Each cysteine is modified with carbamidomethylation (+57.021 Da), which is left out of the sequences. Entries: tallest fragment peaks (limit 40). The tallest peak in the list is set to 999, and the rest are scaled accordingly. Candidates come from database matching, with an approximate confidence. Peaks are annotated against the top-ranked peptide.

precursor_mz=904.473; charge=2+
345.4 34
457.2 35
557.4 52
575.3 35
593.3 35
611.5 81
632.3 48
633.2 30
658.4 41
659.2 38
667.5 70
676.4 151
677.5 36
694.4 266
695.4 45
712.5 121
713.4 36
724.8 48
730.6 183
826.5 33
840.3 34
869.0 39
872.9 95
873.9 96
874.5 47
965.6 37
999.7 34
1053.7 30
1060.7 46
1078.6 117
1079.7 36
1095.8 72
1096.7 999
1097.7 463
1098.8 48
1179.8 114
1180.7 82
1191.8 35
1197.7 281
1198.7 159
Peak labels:
y_6	730.6
y_9	999.7
y_10	1096.7
y_11	1197.7
y_12++	667.5
y_15++	840.3
b_5	611.5
b_6	712.5
b_10	1078.6
y_11-H2O	1179.8
b_4-H2O	457.2
b_5-H2O	593.3
b_6-H2O	694.4
b_10-H2O	1060.7
b_6 iso1	713.4
y_10 iso1	1097.7
y_11 iso1	1198.7
Proposed peptides:
  ETEDK[Label:13C(6)15N(2)]TPTPAPSFLTR[Label:13C(6)15N(4)] [99%]
Calculated mass: 1806.9119 Da; Protein: Methylcytosine dioxygenase TET1 (Tet1, Q3URK3); Protein's organism: Mus musculus; Order not shown by the fragments: T2-D4, T8-A10, P11-R16

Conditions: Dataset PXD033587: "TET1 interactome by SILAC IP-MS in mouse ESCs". The sample analysed here came from Mus musculus. Conditions of this sample: material: embryonic stem cells; silac mix: empty vector IP (light) vs Tet1 FLAG IP (heavy). Proteolysis: trypsin. Measured on LTQ Orbitrap Velos (CID). Low-resolution MS/MS; allow 0.5 m/z on fragment masses.